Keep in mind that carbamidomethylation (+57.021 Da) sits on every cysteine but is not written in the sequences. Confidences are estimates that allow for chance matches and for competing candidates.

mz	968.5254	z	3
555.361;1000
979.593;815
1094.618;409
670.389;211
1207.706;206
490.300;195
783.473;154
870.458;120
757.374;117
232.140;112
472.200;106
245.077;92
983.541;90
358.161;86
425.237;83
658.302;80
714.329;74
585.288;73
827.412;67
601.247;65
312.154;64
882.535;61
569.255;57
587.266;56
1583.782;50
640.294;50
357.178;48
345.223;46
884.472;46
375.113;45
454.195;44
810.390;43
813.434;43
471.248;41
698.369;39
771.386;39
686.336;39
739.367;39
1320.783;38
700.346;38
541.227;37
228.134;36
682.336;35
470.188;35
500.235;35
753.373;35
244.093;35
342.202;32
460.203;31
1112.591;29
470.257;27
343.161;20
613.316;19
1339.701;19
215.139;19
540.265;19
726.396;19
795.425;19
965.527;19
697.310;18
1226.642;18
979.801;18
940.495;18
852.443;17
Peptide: AVSN[+0.9840]GDIVLIENLDEIIDPVLDPLLGR (prob. 0.85)
Modifications: deamidation on N4
Intensity explained: 78%
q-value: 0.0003
Precursor neutral mass: 2902.554 Da
Matched peaks:
555.361;1000 y5
979.593;815 y9
1094.618;409 y10
670.389;211 y6
1207.706;206 y11
490.300;195 y9²⁺
783.473;154 y7
870.458;120 b9
757.374;117 b8
232.140;112 y2
472.200;106 ?
245.077;92 internal DE
983.541;90 b10
358.161;86 internal LDE
425.237;83 internal IDPV
658.302;80 b7
714.329;74 ?
585.288;73 ?
827.412;67 ?
601.247;65 ?
312.154;64 internal DPV
882.535;61 y8
569.255;57 ?
587.266;56 ?
1583.782;50 b15
640.294;50 b7-H2O
357.178;48 internal IEN
345.223;46 y3
884.472;46 ?
375.113;45 internal SN[+0.9840]GD
454.195;44 ?
810.390;43 ?
813.434;43 ?
471.248;41 internal LDEI
698.369;39 ?
771.386;39 ?
686.336;39 ?
739.367;39 b8-H2O
1320.783;38 y12
700.346;38 ?
541.227;37 ?
228.134;36 internal NL
682.336;35 ?
470.188;35 ?
500.235;35 ?
753.373;35 ?
244.093;35 internal EN
342.202;32 internal IID
460.203;31 ?
1112.591;29 b11
470.257;27 ?
343.161;20 internal NLD
613.316;19 ?
1339.701;19 b13
215.139;19 ?
540.265;19 ?
726.396;19 ?
795.425;19 ?
965.527;19 b10-H2O
697.310;18 ?
1226.642;18 ?
979.801;18 ?
940.495;18 ?
852.443;17 b9-H2O

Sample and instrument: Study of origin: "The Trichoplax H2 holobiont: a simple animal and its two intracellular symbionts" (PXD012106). The sample under study is from Trichoplax sp. H2. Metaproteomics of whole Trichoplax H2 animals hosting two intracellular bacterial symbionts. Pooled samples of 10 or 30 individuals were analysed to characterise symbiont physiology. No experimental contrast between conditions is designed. The sample: material: whole animals. For digestion, trypsin was used. Instrument: Q Exactive, HCD.